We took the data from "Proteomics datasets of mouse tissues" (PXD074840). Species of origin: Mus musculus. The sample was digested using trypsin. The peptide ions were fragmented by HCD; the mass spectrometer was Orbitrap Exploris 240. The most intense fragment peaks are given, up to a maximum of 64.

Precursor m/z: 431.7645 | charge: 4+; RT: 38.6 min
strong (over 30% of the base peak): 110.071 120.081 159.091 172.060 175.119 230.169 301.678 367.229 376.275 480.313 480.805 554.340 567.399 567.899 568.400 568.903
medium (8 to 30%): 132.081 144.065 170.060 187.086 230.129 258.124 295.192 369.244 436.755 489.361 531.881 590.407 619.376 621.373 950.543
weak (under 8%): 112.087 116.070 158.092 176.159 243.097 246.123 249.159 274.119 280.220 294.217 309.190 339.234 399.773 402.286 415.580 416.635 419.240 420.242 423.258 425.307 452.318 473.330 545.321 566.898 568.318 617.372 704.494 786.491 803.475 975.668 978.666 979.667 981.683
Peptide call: (+229.16)-HLHFTLVK(+229.16)DR (secure, 98%)
Bond coverage: 5 of 9 | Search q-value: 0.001 | Neutral mass: 1723.029 Da
Peak annotations: imm. H 110.071, imm. R-NH3 112.087, imm. F 120.081, y1-NH3 158.092, y1 175.119, whole tag 230.169, b3 2+ 309.190, a1 339.234, b1 367.229, y8 3+ 415.580, a2 452.318, b2 480.313, y6 2+ 480.805, y7 2+ 554.340, b3 617.372